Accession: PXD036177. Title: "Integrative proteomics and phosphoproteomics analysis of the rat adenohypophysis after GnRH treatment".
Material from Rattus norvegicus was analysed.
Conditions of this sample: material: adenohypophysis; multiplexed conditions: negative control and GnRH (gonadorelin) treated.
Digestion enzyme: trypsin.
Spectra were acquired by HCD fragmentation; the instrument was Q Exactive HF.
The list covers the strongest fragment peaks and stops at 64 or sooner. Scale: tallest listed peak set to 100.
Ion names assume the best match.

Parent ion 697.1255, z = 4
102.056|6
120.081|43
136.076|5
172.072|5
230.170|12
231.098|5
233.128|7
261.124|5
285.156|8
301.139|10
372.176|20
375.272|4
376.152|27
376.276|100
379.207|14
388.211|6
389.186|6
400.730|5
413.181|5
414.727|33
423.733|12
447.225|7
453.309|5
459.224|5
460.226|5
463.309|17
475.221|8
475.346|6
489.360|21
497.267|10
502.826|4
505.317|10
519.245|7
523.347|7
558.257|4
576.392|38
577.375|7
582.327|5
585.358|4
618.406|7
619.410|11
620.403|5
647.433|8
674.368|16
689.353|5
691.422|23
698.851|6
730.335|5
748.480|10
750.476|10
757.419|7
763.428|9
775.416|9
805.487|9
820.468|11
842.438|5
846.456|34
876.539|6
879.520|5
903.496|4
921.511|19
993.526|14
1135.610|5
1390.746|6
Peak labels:
376.276: y1
489.360: y2
576.392: y3
691.422: y4
820.468: y5
921.511: y6
1135.610: y8
674.368: b4
775.416: b5
846.456: b6
993.526: b7
1390.746: b11
903.496: y6-H2O
689.353: y10-H2O++
757.419: b5-H2O
172.072: GN internal
231.098: TE internal
233.128: PY-CO internal
261.124: PY internal
285.156: LGN internal
376.152: PYD internal
459.224: PPYT internal
475.221: PYDV internal
102.056: imm E
120.081: imm F
136.076: imm Y
230.170: tag ion
Suggested sequence: (+229.16)-SPPYTAFLGNLPYDVTEDSIK(+229.16)
Match confidence: 99%
Modifications: a TMT 6/10/11-plex tag on the N-terminus and a TMT 6/10/11-plex tag on K21
Chemical formula: C123[13C]8H199N25[15N]2O39
Precursor error: +3.6 ppm
Bond coverage: 12 of 20
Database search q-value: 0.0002
Stretches of unproven order: S1-Y4, L8-L11, P12-Y13, D14-V15